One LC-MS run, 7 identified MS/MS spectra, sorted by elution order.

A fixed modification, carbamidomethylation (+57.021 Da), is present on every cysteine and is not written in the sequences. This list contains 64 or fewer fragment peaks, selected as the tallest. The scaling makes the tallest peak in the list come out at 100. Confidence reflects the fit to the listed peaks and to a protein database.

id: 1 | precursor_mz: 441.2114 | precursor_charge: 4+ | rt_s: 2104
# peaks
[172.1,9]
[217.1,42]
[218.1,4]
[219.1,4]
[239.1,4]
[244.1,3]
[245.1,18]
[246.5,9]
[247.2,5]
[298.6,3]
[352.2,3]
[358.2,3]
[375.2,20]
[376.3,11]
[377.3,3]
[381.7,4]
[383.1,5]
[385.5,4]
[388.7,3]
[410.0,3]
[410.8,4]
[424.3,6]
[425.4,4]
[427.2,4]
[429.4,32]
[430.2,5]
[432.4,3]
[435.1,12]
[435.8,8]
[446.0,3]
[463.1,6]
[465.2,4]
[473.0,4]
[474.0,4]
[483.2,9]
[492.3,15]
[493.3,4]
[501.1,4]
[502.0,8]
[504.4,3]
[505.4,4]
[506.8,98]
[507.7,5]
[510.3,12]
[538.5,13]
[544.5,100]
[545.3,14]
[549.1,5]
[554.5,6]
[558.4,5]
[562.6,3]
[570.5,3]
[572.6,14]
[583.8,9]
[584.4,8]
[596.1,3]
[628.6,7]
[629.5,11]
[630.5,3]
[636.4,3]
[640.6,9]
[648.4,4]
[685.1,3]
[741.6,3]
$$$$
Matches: {"MLTHLFECTHPGYR": 0.99}
PTMs: only the fixed ones
Cleavages seen: 7 of 13
Observed mass: 1760.816 Da
Peak assignments: 544.5 (y13+++), 506.8 (y12+++), 217.1 (a2), 245.1 (b2), 492.3 (y4), 510.3 (y8++), 629.5 (y5), 483.2 (b4), 640.6 (y10++), 583.8 (y9++), 493.3 (y4 M+1), 630.5 (y5 M+1)

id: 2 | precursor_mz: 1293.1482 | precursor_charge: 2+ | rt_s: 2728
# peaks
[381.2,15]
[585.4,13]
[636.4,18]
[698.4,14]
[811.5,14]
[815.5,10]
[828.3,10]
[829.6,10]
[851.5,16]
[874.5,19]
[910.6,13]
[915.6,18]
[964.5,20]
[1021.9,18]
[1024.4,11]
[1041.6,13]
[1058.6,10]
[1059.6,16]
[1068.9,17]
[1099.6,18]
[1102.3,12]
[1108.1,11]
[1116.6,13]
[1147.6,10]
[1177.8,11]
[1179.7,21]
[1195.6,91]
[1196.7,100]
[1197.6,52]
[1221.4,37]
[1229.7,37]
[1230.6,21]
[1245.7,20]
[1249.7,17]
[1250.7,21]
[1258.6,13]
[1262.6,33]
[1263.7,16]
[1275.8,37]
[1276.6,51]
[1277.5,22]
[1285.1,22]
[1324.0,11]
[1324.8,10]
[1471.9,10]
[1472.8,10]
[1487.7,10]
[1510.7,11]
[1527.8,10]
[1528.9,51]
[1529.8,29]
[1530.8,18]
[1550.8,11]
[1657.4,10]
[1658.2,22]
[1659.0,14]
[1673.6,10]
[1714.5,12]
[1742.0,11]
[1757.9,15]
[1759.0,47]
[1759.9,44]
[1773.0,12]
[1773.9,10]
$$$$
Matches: {"LMAGNELVTEGFKPGQVGSSAMPHK": 0.90}
PTMs: none
Cleavages seen: 6 of 24
Observed mass: 2584.282 Da
Peak assignments: 1195.6 (y12), 1262.6 (b12), 1245.7 (b12-NH3), 1263.7 (b12 M+1), 381.2 (y3), 1757.9 (y17), 811.5 (b8-NH3), 1041.6 (y10 or b10-NH3), 1510.7 (y15-NH3), 1058.6 (b10), 828.3 (b8), 1527.8 (y15), 1487.7 (b14)

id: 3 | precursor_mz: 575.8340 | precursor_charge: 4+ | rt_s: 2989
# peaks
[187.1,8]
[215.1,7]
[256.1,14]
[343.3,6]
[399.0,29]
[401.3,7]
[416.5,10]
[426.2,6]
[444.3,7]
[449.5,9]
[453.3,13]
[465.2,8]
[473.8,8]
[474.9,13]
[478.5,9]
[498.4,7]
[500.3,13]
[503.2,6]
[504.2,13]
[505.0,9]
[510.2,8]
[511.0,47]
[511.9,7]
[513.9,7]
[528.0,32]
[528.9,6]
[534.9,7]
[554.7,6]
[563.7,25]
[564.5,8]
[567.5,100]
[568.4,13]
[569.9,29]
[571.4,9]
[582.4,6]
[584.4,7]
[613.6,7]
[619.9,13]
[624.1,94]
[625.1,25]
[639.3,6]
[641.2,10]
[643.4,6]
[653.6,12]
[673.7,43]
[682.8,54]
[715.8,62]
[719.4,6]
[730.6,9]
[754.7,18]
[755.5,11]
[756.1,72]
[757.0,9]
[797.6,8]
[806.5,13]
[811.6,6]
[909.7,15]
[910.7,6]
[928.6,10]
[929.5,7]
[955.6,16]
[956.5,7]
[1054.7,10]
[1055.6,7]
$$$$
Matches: {"GVVSTAQAQLVLIDTPGLHKPR": 0.90}
PTMs: none
Cleavages seen: 11 of 21
Observed mass: 2299.307 Da
Peak assignments: 567.5 (y10++), 624.1 (y11++), 715.8 (y20+++), 682.8 (y19+++), 511.0 (y9++), 673.7 (y12++), 528.0 (b11++), 955.6 (b10), 256.1 (b3), 619.9 (y17+++), 453.3 (y8++), 653.6 (y18+++), 1054.7 (b11), 641.2 (b13++), 416.5 (y11+++), 571.4 (parent-H2O++++), 449.5 (y12+++), 797.6 (b16++), 1055.6 (b11 M+1), 956.5 (b10 M+1), 584.4 (b12++), 444.3 (b5), 643.4 (b7), 426.2 (b5-H2O), 343.3 (b4)

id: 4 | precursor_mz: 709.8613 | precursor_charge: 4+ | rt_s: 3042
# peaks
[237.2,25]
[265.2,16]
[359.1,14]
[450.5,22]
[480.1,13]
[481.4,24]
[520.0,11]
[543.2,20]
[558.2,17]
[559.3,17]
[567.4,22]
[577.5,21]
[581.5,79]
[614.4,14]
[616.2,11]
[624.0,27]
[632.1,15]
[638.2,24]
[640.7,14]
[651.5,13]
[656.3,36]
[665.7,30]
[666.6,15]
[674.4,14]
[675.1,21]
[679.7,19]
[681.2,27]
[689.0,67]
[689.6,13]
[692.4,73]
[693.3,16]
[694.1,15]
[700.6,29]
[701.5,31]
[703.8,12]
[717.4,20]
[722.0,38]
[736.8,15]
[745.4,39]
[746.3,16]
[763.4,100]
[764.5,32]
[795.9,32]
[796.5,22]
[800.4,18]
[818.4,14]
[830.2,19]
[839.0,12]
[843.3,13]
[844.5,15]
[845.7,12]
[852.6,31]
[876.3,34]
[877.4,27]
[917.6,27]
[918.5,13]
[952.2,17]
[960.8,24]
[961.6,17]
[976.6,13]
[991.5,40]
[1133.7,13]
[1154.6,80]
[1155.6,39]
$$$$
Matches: {"RGYQLVTVSELTLNTGGVQAGHGYCR": 0.90}
PTMs: only the fixed ones
Cleavages seen: 9 of 25
Observed mass: 2835.416 Da
Peak assignments: 581.5 (y11++), 692.4 (y5), 689.0 (y13++), 745.4 (y14++), 722.0 (b13-H2O++), 795.9 (y15++), 852.6 (y16++), 624.0 (b11++), 917.6 (b8), 960.8 (y18++), 567.4 (b10++), 717.4 (b6), 800.4 (b7-H2O), 693.3 (y5 M+1), 818.4 (b7), 674.4 (b12++ or y5-H2O), 359.1 (b3-H2O or b6++), 918.5 (b8 M+1), 480.1 (y3-H2O), 976.6 (a9), 1133.7 (b10)

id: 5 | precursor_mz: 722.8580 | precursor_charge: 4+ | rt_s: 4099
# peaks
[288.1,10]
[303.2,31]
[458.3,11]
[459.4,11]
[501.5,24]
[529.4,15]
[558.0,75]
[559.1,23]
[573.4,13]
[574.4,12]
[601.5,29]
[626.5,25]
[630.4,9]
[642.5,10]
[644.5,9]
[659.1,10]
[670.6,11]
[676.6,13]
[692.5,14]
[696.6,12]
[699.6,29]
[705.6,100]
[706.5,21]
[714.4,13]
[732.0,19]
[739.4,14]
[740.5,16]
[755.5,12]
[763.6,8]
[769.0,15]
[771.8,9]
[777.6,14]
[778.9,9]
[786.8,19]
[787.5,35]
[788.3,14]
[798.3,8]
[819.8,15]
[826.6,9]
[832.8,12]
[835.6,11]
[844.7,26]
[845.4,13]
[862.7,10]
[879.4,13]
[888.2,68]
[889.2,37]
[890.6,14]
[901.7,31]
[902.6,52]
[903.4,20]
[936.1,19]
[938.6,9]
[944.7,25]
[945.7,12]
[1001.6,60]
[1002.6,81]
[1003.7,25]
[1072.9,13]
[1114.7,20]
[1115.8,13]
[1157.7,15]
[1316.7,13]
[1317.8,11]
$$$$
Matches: {"IPVWAGDYVLSDYGTGAVMAVPAHDQR": 0.90}
PTMs: none
Cleavages seen: 9 of 26
Observed mass: 2887.403 Da
Peak assignments: 705.6 (y14++), 888.2 (y17++), 1001.6 (b9), 902.6 (b8), 303.2 (y2), 844.7 (y16++), 626.5 (y5 or y12++), 944.7 (y18++), 903.4 (b8 M+1), 1114.7 (b10), 740.5 (b13++), 769.0 (b14++), 819.8 (b15++), 1316.7 (b12), 1115.8 (b10 M+1), 696.6 (y14-H2O++), 1317.8 (b12 M+1), 630.4 (y18+++)

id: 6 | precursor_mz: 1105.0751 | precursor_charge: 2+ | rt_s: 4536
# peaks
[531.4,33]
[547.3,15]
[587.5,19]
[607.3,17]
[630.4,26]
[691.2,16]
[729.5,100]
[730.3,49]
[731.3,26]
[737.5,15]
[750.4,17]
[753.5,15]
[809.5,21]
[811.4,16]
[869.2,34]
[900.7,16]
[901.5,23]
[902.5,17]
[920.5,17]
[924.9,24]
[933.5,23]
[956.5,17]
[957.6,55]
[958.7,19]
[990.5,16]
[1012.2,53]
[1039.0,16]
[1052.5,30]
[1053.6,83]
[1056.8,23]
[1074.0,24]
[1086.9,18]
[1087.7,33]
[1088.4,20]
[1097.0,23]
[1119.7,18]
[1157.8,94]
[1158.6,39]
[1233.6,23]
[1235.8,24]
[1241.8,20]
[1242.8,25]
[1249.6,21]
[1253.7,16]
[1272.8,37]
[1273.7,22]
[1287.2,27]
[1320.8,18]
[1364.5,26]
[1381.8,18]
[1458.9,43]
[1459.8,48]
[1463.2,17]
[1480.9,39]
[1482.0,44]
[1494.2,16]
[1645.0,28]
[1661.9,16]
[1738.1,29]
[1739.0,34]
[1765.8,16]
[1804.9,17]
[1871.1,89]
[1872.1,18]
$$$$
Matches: {"KPNPQWWDTVIDVVGLADR": 0.99}
PTMs: none
Cleavages seen: 9 of 18
Observed mass: 2208.136 Da
Peak assignments: 729.5 (y7), 1157.8 (y11), 957.6 (y9), 730.3 (y7 M+1), 1459.8 (y13 M+1), 1482.0 (b12 M+1), 1458.9 (y13), 1480.9 (b12), 1272.8 (y12), 531.4 (y5), 1052.5 (b8), 1645.0 (y14), 630.4 (y6), 1056.8 (y10), 1273.7 (y12 M+1), 958.7 (y9 M+1), 920.5 (b7-NH3), 1661.9 (b14-NH3)

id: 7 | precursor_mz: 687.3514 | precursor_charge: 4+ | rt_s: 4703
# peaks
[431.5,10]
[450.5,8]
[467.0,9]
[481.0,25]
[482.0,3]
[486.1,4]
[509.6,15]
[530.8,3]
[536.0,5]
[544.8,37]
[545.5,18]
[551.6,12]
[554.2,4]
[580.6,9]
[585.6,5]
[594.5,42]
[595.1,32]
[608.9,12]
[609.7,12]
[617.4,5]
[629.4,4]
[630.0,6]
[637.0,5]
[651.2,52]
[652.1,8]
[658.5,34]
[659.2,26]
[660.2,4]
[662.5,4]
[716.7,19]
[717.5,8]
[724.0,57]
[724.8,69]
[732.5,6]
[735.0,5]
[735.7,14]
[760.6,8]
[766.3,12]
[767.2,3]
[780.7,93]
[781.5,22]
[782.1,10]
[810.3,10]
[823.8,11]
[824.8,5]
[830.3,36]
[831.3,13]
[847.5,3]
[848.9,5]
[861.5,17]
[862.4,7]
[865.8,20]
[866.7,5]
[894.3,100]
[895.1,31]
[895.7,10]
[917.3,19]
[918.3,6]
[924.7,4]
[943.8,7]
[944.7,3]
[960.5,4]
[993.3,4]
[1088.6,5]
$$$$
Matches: {"M[Oxidation]REIADEVGAVLMVDMAHFAGLVAGK": 0.99}
PTMs: oxidation on M1
Cleavages seen: 10 of 25
Observed mass: 2745.376 Da
Peak assignments: 894.3 (y18++), 780.7 (y15++), 724.0 (y14++), 651.2 (b12++), 594.5 (b11++), 544.8 (b10++), 830.3 (y16++), 658.5 (y13++), 481.0 (b8++), 865.8 (y17++), 716.7 (b13++), 509.6 (b9++), 551.6 (y11++), 766.3 (b14++ or y23-H2O+++), 608.9 (y12++), 823.8 (b15++), 431.5 (b7++), 1088.6 (b10), 617.4 (b5), 960.5 (b8)

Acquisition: Source organism: Cutibacterium granulosum DSM 20700. Enzyme: trypsin. The fragmentation method was CID, and the measurements were made on Orbitrap Fusion Lumos. Fragment m/z values are accurate only to about 0.5.